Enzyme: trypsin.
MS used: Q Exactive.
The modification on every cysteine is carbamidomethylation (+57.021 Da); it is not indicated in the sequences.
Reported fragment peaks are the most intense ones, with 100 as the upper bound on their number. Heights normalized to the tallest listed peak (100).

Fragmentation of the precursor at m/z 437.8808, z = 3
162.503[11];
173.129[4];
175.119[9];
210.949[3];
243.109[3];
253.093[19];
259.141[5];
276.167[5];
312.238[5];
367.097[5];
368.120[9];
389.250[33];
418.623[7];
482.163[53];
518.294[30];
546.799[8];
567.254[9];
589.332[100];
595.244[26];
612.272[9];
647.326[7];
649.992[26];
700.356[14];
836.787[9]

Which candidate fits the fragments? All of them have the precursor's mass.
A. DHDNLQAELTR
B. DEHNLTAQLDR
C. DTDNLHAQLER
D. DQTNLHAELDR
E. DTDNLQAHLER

Candidate A.

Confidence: very strong
Matched peaks: y1 at 175.119, b2 at 253.093, y2-17 at 259.141, y2 at 276.167, b3 at 368.120, y3 at 389.250, b4 at 482.163, y4 at 518.294, a5 at 567.254, y5 at 589.332, b5 at 595.244, y6-17 at 700.356